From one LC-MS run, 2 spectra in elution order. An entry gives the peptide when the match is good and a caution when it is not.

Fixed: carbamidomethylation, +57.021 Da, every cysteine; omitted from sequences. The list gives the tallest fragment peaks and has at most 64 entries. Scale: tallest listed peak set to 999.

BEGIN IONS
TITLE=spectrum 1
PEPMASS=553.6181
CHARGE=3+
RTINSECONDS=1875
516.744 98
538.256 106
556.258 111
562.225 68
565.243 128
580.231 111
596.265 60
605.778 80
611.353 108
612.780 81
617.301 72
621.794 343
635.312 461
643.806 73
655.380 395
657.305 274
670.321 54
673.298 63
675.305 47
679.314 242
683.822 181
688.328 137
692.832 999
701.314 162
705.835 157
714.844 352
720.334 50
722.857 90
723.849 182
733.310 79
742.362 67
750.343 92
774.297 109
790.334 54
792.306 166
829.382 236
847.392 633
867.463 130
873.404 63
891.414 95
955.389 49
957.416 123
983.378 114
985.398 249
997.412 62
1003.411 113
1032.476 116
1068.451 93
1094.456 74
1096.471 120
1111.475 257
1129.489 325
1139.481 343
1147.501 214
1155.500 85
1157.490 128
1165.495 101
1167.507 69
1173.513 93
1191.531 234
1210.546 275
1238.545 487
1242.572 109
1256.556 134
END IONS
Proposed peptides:
#1 LVAAIDGQPDPGGPTVK with an aluminium ion in place of three protons (+23.958 Da); the site is not settled, 40%
#2 anything else, 60%
What each peak is:
mz,ion
655.380,y7
714.844,y15-18^2
1191.531,y12
723.849,y15^2
688.328,y14^2
867.463,y9
1173.513,y12-18
643.806,y13-18^2
596.265,y12^2

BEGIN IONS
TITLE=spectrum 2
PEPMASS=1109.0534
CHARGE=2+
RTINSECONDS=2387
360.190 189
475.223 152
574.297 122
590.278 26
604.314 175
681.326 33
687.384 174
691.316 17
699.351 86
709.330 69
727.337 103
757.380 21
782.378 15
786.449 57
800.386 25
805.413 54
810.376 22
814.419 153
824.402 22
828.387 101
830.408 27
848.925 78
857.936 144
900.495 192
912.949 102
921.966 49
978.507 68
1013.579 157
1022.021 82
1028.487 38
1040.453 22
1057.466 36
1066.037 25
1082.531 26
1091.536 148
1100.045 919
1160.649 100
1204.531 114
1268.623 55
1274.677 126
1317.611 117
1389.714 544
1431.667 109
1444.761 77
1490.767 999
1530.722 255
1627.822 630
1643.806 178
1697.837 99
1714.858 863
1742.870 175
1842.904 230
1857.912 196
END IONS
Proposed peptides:
#1 SSSLQSHTS[Formyl]NFLNVLVDANR, 90%
Formula: C93H149N29O34 | Theoretical neutral mass: 2216.0822 Da | Mass error: +4.5 ppm
What each peak is:
mz,ion
1490.767,y13
1100.045,precursor-18^2
1714.858,y15
1627.822,y14
1389.714,y12
1530.722,b14
1842.904,y16
1857.912,b17
900.495,y8
1643.806,b15
1742.870,b16
687.384,y6
1013.579,y9
814.419,y14^2
475.223,y4
857.936,y15^2
1274.677,y11
574.297,y5
1317.611,b12
1204.531,b11
1431.667,b13
727.337,b7
912.949,y16-18^2
828.387,b8
1160.649,y10
1697.837,y15-17
1022.021,y18^2
848.925,y15-18^2
709.330,b7-18
978.507,y17^2
786.449,y7
805.413,y14-18^2
921.966,y16^2
1057.466,b10
590.278,b6
810.376,b8-18

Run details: Sample source (organism): Arabidopsis thaliana. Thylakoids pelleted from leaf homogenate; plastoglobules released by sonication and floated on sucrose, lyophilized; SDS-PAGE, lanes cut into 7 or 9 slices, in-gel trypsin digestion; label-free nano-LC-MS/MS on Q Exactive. Sample details: strain: Col-0; time: 2.5 weeks growth; medium: soil, 16 hour photoperiod. For digestion, trypsin was used. The peptides were measured on Q Exactive.